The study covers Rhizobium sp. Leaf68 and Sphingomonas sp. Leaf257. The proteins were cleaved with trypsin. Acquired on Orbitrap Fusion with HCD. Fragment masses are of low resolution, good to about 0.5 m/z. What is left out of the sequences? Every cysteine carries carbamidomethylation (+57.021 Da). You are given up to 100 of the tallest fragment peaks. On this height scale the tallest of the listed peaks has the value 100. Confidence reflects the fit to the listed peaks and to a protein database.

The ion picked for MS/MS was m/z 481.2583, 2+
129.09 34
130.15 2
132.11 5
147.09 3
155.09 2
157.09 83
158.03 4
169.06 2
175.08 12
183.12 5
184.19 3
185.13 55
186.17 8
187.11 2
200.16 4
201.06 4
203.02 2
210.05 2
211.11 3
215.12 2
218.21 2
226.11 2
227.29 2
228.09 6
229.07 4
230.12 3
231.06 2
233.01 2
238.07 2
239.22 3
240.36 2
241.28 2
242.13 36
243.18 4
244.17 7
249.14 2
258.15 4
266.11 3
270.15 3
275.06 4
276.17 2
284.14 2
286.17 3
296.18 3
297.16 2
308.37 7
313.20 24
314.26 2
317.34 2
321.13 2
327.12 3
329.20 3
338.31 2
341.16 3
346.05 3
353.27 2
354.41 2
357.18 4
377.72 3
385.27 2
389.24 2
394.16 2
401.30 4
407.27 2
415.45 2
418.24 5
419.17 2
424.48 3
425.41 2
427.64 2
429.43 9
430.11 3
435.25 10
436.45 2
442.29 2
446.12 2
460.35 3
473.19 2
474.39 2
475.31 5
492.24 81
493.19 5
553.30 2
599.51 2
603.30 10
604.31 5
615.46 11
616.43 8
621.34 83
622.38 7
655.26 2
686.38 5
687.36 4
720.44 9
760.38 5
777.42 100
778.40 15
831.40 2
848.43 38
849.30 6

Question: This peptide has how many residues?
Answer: It has 9 residues.

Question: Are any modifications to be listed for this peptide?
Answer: Modifications to report: none.

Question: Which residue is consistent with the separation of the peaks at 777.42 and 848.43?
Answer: The distance between the peaks is 71.01, which fits the residue mass of alanine (A), 71.04.

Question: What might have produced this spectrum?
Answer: LAGVEGPYR (high)

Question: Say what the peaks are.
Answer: 157.09 is a2; 175.08 is y1; 185.13 is b2; 242.13 is b3; 313.20 is a4; 321.13 is y2-NH3; 338.31 is y2; 341.16 is b4; 418.24 is y3-NH3; 435.25 is y3; 436.45 is y3 iso1; 442.29 is a5; 492.24 is y4; 493.19 is y4 iso1; 603.30 is y5-H2O; 621.34 is y5; 622.38 is y5 iso1; 720.44 is y6; 760.38 is y7-NH3; 777.42 is y7; 778.40 is y7 iso1; 848.43 is y8; 849.30 is y8 iso1

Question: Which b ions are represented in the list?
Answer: b2, b3 and b4.

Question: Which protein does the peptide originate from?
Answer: Bacteriocin family protein (HKX05_05130, A0A7Y7QYR0, Sphingomonas sanguinis), residues 162 to 170.